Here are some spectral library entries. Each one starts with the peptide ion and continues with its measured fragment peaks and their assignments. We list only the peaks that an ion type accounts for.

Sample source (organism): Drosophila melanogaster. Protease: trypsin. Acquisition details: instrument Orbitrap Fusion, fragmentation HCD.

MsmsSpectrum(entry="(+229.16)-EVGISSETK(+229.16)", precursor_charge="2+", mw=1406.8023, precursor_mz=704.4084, ions={
    230.170: (9999, "whole tag"),
    331.218: (3476, "a1"),
    359.213: (8616, "b1"),
    376.275: (3380, "y1"),
    430.286: (1853, "a2"),
    458.281: (3627, "b2"),
    477.323: (3883, "y2"),
    515.302: (5582, "b3"),
    600.392: (2232, "a4"),
    606.366: (1352, "y3"),
    628.387: (3577, "b4"),
    687.424: (265, "a5"),
    693.398: (2434, "y4"),
    695.403: (1771, "prec-H2O 2+"),
    697.409: (334, "b5-H2O"),
    715.418: (2024, "b5"),
    762.419: (395, "y5-H2O"),
    774.455: (258, "a6"),
    780.430: (5674, "y5"),
    784.441: (506, "b6-H2O"),
    802.451: (926, "b6"),
    893.516: (1123, "y6"),
    903.499: (673, "a7"),
    913.482: (399, "b7-H2O"),
    931.494: (2147, "b7"),
    950.536: (4667, "y7"),
    1032.541: (938, "b8"),
    1049.604: (3557, "y8")
})
Probability: 99%

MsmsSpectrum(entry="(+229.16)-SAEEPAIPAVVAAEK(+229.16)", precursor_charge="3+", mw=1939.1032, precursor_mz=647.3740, ions={
    141.102: (1274, "int. PA-CO"),
    143.118: (206, "int. AV-CO"),
    169.097: (4519, "int. PA"),
    171.113: (227, "int. AV"),
    171.149: (248, "int. VV-CO"),
    199.144: (195, "int. VV"),
    230.170: (2112, "whole tag"),
    268.165: (3208, "int. PAV"),
    270.181: (118, "int. AVV"),
    282.181: (179, "int. PAI"),
    317.202: (327, "b1"),
    360.243: (122, "a2"),
    367.233: (674, "int. PAVV"),
    376.275: (3298, "y1"),
    388.239: (472, "b2"),
    438.271: (272, "int. PAVVA"),
    487.307: (322, "y2-H2O"),
    489.286: (272, "a3"),
    505.318: (2973, "y2"),
    517.281: (1586, "b3"),
    576.355: (4604, "y3"),
    628.314: (150, "b4-H2O"),
    629.382: (164, "y4-H2O"),
    728.450: (115, "y5-H2O"),
    743.377: (1778, "b5"),
    746.460: (3051, "y5"),
    786.419: (2159, "a6"),
    796.403: (310, "b6-H2O"),
    814.414: (9999, "b6"),
    845.529: (878, "y6"),
    899.503: (1694, "a7"),
    909.488: (239, "b7-H2O"),
    916.566: (500, "y7"),
    927.498: (6269, "b7"),
    1013.619: (1705, "y8"),
    1095.588: (533, "b9")
})
Probability: 99%

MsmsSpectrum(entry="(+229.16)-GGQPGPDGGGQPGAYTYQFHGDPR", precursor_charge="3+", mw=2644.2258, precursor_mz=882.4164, ions={
    136.076: (396, "Y immonium"),
    155.082: (601, "int. PG"),
    158.092: (170, "y1-NH3"),
    175.119: (1636, "y1"),
    213.087: (252, "int. PD"),
    226.119: (783, "int. QP"),
    230.170: (334, "whole tag"),
    254.161: (294, "y2-H2O"),
    255.145: (549, "y2-NH3"),
    270.108: (335, "int. GPD"),
    272.171: (9999, "y2"),
    285.134: (185, "int. FH"),
    287.191: (173, "b1"),
    292.129: (191, "int. YQ"),
    310.114: (535, "int. HGD"),
    327.130: (206, "int. GPDG"),
    344.213: (616, "b2"),
    367.161: (618, "int. PGPD"),
    389.182: (227, "int. PGAY"),
    393.177: (136, "int. TYQ"),
    424.182: (180, "int. PGPDG"),
    444.277: (1625, "a3"),
    457.183: (331, "int. FHGD"),
    472.271: (5029, "b3"),
    481.204: (166, "int. PGPDGG"),
    512.210: (207, "int. PDGGGQ"),
    569.324: (222, "b4"),
    581.279: (219, "y5"),
    598.351: (209, "a5"),
    609.319: (326, "b5-NH3"),
    626.346: (1908, "b5"),
    728.347: (256, "y6"),
    838.426: (1250, "b7"),
    856.406: (189, "y7"),
    895.447: (340, "b8"),
    952.469: (396, "b9"),
    981.495: (151, "a10"),
    1009.490: (805, "b10"),
    1019.470: (226, "y8"),
    1109.554: (566, "a11"),
    1120.518: (341, "y9"),
    1137.548: (1328, "b11"),
    1283.580: (181, "y10"),
    1508.691: (298, "y13"),
    1509.695: (376, "y13 13C")
})
Probability: 99%

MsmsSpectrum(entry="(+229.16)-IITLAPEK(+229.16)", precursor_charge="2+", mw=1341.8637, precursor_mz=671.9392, ions={
    197.128: (145, "int. IT-H2O"),
    215.139: (329, "int. IT"),
    227.102: (172, "int. PE"),
    230.170: (9618, "whole tag"),
    286.176: (128, "int. TLA"),
    310.212: (315, "int. ITL-H2O"),
    315.259: (3650, "a1"),
    328.223: (157, "int. ITL"),
    343.254: (5829, "b1"),
    376.275: (4043, "y1"),
    428.343: (538, "a2"),
    456.338: (3139, "b2"),
    487.307: (500, "y2-H2O"),
    505.318: (577, "y2"),
    529.391: (267, "a3"),
    539.375: (802, "b3-H2O"),
    557.385: (4218, "b3"),
    584.359: (203, "y3-H2O"),
    602.370: (9999, "y3"),
    652.459: (1034, "b4-H2O"),
    662.935: (231, "prec-H2O 2+"),
    713.511: (326, "a5"),
    741.506: (4279, "b5"),
    786.492: (1308, "y5"),
    887.539: (2451, "y6"),
    967.603: (264, "b7"),
    1000.623: (2154, "y7")
})
Probability: 98%